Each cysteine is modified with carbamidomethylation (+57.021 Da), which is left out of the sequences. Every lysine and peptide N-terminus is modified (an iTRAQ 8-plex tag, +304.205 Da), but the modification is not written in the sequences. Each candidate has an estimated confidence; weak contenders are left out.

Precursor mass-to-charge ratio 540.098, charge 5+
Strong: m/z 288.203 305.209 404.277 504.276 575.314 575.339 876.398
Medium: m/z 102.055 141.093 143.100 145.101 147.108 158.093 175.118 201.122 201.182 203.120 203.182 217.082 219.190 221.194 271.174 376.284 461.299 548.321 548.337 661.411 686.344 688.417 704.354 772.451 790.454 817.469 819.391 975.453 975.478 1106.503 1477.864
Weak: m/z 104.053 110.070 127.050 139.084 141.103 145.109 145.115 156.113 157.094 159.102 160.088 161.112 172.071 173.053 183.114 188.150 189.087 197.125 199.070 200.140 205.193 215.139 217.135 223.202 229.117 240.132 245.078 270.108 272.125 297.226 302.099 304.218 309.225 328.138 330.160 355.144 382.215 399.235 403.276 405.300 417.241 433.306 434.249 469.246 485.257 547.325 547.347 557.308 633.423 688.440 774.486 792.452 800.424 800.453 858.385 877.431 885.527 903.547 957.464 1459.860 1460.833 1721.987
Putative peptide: VGNIEIKDLMVGDEASELR
Confidence in the match: confident
Elemental formula: C102[13C]14H198N30[15N]2O38S
Calculated monoisotopic mass: 2695.4676 Da
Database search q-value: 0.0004
Neutral mass: 2695.454 Da
Peak assignments:
102.055 → imm(E)
104.053 → imm(M)
157.094 → internal VG
158.093 → y1-NH3
172.071 → internal GN
173.053 → internal GD
175.118 → y1
189.087 → internal SE-CO
199.070 → internal SE-H2O
201.122 → internal DL-CO
217.082 → internal SE
229.117 → internal DL
245.078 → internal DE
271.174 → y2-NH3
288.203 → y2
302.099 → internal GDE
305.209 → intact tag
376.284 → a1
399.235 → y3-H2O
404.277 → b1
417.241 → y3
433.306 → a2
461.299 → b2
504.276 → y4
547.347 → a3
557.308 → y5-H2O
575.314 → y5
575.339 → b3
661.411 → internal IKD
686.344 → y6-H2O
688.440 → b4
704.354 → y6
790.454 → internal EIKD
792.452 → internal KDLM
800.453 → b5-NH3
817.469 → b5
819.391 → y7
858.385 → y8-H2O
876.398 → y8
957.464 → y9-H2O
975.478 → y9
1106.503 → y10
1459.860 → b8-H2O
1460.833 → b8-NH3
1477.864 → b8
1721.987 → b10

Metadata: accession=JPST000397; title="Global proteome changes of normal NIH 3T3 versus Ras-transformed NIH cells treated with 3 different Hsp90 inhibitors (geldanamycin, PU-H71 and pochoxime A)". Sample from Mus musculus. The sample: material: cultured fibroblast cells; time: 24 h treatment; medium: DMEM with 10% fetal bovine serum; mixed in run: normal NIH-3T3 and Ras-transformed NIH-3T3 cells treated with vehicle (DMSO), geldanamycin, PU-H71 or pochoxime A. The proteins had been digested by trypsin. Spectra were acquired on TripleTOF 5600.